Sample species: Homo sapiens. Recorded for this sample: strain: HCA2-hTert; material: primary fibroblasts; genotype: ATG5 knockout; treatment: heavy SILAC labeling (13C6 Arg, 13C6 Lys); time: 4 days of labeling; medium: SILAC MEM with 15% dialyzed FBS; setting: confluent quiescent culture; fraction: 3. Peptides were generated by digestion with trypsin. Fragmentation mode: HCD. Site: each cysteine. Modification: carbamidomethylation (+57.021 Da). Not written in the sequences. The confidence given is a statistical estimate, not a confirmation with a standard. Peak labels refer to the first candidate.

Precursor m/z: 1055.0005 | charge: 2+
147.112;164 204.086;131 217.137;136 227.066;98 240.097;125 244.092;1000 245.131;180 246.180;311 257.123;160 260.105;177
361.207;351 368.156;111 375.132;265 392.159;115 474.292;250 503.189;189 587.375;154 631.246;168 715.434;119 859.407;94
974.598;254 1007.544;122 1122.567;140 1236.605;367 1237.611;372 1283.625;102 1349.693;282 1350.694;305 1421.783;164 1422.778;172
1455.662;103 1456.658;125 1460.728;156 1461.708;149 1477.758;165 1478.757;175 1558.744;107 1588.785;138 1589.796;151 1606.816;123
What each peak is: 147.112 y1 +K; 246.180 y2 +V; 361.207 y3 +D; 474.292 y4 +L; 587.375 y5 +L; 715.434 y6 +Q; 1007.544 y8 +YE; 1122.567 y9 +D; 1236.605 y10 +N; 1349.693 y11 +L; 1477.758 y12 +Q; 244.092 b2 +DQ; 375.132 b3 +M; 503.189 b4 +Q; 631.246 b5 +Q; 1460.728 y12-NH3; 1588.785 y13-NH3; 227.066 b2-NH3; 257.123 int(QQ); 260.105 int(QM); 1237.611 y10 13C; 1350.694 y11 13C; 1478.757 y12 13C; 1589.796 y13-NH3 13C
Candidate sequences:
1. DQMQQQLNDYEQLLDVK picked at isotope +1 90%
Mods: none
Chemical formula: C89H142N24O33S
Calculated monoisotopic mass: 2106.9892 Da
Explained intensity: 73%
Bonds covered: 14 of 16
From protein: Lamin-B1 (LMNB1, P20700)
Taxon: Homo sapiens
Precursor neutral mass: 2107.986 Da (M+1 peak)
Order not fixed by the main ion series: D1-Q2, Y10-E11